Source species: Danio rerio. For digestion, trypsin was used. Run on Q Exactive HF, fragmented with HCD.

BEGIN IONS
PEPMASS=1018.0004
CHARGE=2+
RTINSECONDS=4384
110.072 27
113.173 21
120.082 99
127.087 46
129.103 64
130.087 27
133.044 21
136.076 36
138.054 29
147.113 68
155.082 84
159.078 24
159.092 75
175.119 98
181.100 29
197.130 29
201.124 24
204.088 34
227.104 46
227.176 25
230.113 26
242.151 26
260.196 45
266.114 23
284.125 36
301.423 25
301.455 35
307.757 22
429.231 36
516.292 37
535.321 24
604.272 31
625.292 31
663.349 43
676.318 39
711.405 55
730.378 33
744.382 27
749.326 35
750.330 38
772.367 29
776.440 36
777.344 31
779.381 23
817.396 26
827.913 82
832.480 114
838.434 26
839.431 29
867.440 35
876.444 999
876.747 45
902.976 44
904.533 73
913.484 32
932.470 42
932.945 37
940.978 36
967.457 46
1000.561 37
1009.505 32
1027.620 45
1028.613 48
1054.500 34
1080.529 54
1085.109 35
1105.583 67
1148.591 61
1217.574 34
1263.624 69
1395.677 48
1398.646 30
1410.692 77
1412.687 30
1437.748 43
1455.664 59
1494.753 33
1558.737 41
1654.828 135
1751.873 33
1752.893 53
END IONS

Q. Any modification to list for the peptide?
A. No reportable modification.

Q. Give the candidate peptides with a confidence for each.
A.
* GPEPPFFDEDKLFNQVR | 99%

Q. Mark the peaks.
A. F immonium (120.082) | a2 (127.087) | b2 (155.082) | y1 (175.119) | int. PE (227.104) | b3-H2O (266.114) | b3 (284.125) | y4 (516.292) | int. PPFFD (604.272) | b6 (625.292) | y5 (663.349) | b7 (772.367) | y6 (776.440) | y12++ (779.381) | b14++ (817.396) | y13++ (827.913) | y14-H2O++ (867.440) | y14++ (876.444) | y7 (904.533) | y15++ (940.978) | precursor-NH3++ (1009.505) | y9 (1148.591) | y10 (1263.624) | y11 (1410.692) | y13 (1654.828) | y14 (1751.873)

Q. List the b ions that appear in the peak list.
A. b2, b3, b6, b7 and b14.

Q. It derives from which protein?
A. Neutral ceramidase (asah2, Q5W7F1), residues 587 to 603.

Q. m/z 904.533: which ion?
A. That's y7 at m/z 904.533, in other words the last 7 residues (KLFNQVR), charge 1+.